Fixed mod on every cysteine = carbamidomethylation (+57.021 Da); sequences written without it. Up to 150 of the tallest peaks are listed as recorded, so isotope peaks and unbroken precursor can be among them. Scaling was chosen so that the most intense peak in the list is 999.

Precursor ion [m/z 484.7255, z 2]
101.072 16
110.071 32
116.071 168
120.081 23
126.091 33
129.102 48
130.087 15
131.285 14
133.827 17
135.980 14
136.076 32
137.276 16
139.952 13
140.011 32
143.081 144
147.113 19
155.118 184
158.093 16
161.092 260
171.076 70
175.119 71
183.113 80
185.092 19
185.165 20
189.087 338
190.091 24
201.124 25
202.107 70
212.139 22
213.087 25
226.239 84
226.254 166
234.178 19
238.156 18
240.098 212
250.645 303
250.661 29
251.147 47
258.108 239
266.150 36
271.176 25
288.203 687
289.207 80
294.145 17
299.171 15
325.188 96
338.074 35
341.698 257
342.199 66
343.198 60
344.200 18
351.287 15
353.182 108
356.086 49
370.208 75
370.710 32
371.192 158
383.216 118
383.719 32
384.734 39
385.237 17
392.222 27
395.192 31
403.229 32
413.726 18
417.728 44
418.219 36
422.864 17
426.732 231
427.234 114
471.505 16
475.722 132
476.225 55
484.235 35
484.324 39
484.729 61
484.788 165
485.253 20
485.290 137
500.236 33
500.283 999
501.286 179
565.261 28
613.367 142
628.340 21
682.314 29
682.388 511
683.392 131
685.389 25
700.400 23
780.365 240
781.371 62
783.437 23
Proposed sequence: STS[+79.9663]LPDLR 99%
Modifications: phosphorylation on S3 | Molecular formula: C37H66N11O17P | Precursor error: -1.2 ppm | Matched intensity: 62% | Bond coverage: 6 of 7 | Residues whose order the peaks leave open: S1-T2
Interpreted peaks:
500.28 y4+
288.20 y2+
682.39 y6-H3PO4+
189.09 b2+
250.65 y4++
161.09 a2+
341.70 y6-H3PO4++
780.37 y6+
258.11 b3-H3PO4+
501.29 y4+ iso1
371.19 b4-H3PO4+
613.37 y5+
475.72 prec-H2O++
683.39 y6-H3PO4+ iso1
289.21 y2+ iso1
175.12 y1+
171.08 b2-H2O+
342.20 y6-H3PO4++ iso1
781.37 y6+ iso1
484.73 prec++
476.23 prec-H2O++ iso1
356.09 b3+
251.15 y4++ iso1
338.07 b3-H2O+
403.23 y3+
392.22 y7-H3PO4++
271.18 y2-NH3+
213.09 int. PD
190.09 b2+ iso1
783.44 y7-H3PO4+
185.09 int. PD-CO
158.09 y1-NH3+

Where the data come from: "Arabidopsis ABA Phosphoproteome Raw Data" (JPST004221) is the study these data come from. The analysed material came from Arabidopsis thaliana. Recorded for this sample: strain: Col-0; genotype: wild type; material: root; treatment: abscisic acid (ABA); dose: 50 µM; time: 0 min; extract: phosphopeptide enrichment (HAMMOC). The proteins underwent trypsin digestion. These are HCD spectra acquired on Q Exactive.